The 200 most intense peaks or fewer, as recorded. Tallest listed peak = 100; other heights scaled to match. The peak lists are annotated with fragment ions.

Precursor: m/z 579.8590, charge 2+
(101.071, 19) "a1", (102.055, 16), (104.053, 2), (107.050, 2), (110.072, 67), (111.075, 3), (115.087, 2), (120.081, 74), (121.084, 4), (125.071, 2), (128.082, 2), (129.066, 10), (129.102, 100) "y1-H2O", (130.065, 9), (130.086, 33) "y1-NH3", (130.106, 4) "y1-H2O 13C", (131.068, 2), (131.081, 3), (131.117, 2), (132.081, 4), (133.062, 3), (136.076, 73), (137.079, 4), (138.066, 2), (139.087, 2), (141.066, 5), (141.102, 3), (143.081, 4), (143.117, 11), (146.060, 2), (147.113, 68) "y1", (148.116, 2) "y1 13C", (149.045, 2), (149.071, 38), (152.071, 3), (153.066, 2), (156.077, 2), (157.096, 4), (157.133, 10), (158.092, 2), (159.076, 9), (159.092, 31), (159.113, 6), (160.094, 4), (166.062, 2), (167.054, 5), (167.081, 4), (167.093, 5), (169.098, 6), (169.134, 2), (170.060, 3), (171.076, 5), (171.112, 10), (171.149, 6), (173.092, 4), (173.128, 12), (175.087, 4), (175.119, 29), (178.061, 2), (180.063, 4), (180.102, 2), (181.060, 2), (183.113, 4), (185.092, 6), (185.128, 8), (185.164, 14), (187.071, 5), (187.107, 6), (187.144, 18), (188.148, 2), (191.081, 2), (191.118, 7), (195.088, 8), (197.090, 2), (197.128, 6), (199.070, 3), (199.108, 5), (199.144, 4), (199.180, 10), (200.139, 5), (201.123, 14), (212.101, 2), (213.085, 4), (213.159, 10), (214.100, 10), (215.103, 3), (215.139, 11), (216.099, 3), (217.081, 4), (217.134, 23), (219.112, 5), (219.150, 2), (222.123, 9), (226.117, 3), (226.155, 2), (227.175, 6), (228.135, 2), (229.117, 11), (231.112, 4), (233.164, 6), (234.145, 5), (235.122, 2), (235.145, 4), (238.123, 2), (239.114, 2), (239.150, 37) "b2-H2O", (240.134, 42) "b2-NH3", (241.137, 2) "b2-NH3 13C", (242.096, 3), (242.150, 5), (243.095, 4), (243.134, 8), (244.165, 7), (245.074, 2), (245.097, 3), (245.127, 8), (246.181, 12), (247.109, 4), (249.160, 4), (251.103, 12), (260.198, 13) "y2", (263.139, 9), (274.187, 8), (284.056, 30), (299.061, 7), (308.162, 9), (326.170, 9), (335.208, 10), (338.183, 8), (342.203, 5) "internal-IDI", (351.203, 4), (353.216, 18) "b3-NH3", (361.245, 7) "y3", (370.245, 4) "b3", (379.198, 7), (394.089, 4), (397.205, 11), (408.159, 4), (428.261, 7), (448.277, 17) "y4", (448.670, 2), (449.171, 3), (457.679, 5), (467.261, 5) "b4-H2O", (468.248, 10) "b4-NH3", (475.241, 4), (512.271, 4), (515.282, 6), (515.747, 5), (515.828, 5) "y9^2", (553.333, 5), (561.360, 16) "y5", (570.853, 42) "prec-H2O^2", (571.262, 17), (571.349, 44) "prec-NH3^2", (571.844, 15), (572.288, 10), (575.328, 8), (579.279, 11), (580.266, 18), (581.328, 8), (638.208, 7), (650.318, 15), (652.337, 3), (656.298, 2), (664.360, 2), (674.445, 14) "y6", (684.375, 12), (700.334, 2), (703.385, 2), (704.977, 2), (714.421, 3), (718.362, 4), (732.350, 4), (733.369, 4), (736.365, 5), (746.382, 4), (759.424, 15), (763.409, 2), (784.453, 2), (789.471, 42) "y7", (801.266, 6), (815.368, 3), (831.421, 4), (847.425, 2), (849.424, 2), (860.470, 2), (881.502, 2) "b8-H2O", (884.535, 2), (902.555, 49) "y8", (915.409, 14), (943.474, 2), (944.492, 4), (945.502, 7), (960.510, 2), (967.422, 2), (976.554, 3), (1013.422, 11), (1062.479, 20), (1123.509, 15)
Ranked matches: {"QKIDILSTIK": "99%"}
Molecular formula: C52H95N13O16
Error: +1.3 ppm
Backbone bonds with an ion: 9 of 9
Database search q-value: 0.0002
From protein: Apolipoprotein Bb, tandem duplicate 1 isoform X1 (apobb.1, A0A8M2B7H0)
Protein positions: 3291-3300
Order taken from the database: none

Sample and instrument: In terms of species, the sample is from Danio rerio. Sample conditions: material: larval heads. Proteolysis was carried out with trypsin. The experiment used Q Exactive as its mass spectrometer. Charge deconvolution was applied to those fragments whose charge was readable.